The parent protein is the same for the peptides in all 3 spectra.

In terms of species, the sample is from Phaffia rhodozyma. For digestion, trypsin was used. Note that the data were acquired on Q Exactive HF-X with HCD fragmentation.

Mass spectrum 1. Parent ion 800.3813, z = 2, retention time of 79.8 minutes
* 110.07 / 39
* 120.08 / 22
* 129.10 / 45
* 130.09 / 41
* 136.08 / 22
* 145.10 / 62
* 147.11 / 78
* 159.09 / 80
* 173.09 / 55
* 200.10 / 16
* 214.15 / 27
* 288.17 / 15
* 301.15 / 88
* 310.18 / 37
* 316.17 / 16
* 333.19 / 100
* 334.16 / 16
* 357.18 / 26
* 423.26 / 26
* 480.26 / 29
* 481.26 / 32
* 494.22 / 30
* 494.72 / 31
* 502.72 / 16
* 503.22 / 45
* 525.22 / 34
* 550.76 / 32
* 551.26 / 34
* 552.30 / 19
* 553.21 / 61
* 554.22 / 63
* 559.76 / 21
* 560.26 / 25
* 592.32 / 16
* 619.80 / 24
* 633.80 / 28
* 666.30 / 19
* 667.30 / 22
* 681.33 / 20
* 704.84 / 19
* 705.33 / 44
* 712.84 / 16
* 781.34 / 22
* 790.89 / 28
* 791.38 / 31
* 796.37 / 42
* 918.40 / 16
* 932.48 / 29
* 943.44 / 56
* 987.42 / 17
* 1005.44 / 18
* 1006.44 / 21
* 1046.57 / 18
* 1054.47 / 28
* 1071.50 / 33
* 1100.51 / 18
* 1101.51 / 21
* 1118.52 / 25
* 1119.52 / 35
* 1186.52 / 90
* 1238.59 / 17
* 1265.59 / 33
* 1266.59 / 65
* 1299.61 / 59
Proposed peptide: TAQLDQFDEELYK (99%)
Fragment assignments: 120.08: Imm-F, 129.10: y1-H2O, 130.09: y1-NH3, 136.08: Imm-Y, 145.10: a2, 147.11: y1, 173.09: b2, 301.15: b3, 310.18: y2, 357.18: int. QLD, 423.26: y3, 552.30: y4, 705.33: y11-H2O++, 791.38: p-H2O++, 796.37: y6, 943.44: y7, 1054.47: y8-NH3, 1071.50: y8, 1186.52: y9, 1299.61: y10

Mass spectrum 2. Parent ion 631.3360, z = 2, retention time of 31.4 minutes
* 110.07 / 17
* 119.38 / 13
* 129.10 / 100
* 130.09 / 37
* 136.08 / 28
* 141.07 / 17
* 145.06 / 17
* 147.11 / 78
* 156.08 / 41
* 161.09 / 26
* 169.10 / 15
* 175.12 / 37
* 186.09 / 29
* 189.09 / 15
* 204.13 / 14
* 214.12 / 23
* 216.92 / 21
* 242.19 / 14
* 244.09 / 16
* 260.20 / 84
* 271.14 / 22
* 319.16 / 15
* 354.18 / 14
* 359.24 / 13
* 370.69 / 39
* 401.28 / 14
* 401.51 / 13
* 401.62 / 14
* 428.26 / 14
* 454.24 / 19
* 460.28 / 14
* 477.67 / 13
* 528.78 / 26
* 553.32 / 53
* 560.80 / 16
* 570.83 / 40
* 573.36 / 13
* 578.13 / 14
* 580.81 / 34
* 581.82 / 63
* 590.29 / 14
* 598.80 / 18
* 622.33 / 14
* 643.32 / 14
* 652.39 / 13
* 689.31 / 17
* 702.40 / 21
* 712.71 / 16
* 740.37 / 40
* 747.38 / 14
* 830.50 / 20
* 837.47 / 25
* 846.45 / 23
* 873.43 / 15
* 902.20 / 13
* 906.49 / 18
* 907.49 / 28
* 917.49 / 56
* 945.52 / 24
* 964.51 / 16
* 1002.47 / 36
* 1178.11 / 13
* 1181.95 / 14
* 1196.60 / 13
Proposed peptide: TSQDKELAELK (99%)
Fragment assignments: 129.10: y1-H2O, 130.09: y1-NH3, 147.11: y1, 161.09: a2, 189.09: b2, 242.19: y2-H2O, 260.20: y2, 460.28: y4, 528.78: y9-NH3++, 573.36: y5, 580.81: y10++, 622.33: p-H2O++, 689.31: b6, 702.40: y6, 830.50: y7, 873.43: b8, 945.52: y8, 1002.47: b9

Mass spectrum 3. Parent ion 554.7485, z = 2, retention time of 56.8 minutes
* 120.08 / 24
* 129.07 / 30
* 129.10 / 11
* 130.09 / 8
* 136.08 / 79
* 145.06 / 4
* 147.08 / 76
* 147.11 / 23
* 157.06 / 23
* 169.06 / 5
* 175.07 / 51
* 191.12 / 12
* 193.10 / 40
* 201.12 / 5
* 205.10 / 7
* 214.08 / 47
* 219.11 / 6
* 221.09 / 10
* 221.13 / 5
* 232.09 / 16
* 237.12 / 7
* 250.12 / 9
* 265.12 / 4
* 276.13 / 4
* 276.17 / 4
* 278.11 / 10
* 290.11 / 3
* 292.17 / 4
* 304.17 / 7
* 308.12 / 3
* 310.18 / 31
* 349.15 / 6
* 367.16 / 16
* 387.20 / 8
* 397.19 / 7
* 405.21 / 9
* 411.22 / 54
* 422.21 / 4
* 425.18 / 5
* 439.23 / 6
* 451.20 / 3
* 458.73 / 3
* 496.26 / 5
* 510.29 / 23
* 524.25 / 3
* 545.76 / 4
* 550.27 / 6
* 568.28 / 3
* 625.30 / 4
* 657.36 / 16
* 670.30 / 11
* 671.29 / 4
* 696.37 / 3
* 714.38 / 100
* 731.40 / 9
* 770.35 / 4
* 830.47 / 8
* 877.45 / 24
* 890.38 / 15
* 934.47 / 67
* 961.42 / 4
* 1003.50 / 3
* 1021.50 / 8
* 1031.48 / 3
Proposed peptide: FAGYSTC[Carbamidomethyl]FR (98%)
Fragment assignments: 120.08: Imm-F, 136.08: Imm-Y, 191.12: a2, 219.11: b2, 276.13: b3, 670.30: y5, 890.38: y7, 961.42: y8
Probable co-eluting peptide: SSGYGFVTYK/2 at m/z 554.77, with 147.11: y1, 175.07: b2, 232.09: b3, 310.18: y2, 411.22: y3, 510.29: y4, 657.36: y5, 714.38: y6, 877.45: y7, 934.47: y8, 1021.50: y9

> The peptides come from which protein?
serine--tRNA ligase (A0A0F7SQZ0).

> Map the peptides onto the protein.
TSQDKELAELK (81-91), TAQLDQFDEELYK (216-228), FAGYSTCFR (266-274).

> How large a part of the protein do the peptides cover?
33 of its 456 residues (7%).